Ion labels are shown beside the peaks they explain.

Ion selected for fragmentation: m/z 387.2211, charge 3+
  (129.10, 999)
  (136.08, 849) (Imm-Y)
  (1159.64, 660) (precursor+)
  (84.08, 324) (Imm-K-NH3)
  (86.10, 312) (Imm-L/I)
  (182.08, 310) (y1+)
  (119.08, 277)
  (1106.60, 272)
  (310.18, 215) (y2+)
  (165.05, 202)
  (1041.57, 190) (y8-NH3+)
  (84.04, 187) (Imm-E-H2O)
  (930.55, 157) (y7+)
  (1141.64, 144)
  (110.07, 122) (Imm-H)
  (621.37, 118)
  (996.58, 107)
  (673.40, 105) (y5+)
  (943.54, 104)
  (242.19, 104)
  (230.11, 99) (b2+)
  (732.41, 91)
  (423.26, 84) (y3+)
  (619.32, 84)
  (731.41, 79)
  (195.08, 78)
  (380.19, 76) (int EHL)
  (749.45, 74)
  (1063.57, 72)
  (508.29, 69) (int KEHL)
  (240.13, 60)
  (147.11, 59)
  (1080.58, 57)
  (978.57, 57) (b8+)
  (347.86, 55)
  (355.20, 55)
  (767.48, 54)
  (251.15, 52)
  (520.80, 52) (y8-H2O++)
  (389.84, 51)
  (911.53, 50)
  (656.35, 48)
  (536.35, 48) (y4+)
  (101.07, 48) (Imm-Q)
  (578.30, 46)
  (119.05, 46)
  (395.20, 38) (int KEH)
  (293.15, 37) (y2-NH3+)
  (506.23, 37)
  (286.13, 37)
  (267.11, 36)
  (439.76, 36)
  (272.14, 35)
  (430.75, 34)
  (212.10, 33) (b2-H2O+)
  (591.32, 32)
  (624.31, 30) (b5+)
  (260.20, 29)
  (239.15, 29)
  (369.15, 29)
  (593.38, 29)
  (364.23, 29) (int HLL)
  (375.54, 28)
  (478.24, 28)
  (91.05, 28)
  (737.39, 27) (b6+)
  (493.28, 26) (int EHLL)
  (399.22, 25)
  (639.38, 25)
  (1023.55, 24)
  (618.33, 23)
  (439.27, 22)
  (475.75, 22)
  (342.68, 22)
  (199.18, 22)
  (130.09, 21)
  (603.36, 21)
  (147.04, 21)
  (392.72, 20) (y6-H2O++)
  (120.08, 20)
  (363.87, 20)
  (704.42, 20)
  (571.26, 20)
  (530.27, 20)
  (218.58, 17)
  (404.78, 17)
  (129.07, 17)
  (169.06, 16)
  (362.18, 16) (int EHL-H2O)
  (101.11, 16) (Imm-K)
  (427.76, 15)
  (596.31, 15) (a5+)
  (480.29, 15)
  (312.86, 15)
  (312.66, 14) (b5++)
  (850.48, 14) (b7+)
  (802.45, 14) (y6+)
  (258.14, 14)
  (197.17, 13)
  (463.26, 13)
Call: TQKEHLLKY
Confidence: 0.99
Alternatives: none
PTMs: none
Formula: C53H86N14O15
Monoisotopic mass: 1158.6397 Da
Error: +1.5 ppm
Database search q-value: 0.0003

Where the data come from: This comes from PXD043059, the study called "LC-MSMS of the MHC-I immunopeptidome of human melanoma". Species sampled: Homo sapiens. Recorded for this sample: extract: MHC class I immunoprecipitated peptides. No digest: the peptides were measured without adding a protease. What were the spectra measured on? orbitrap.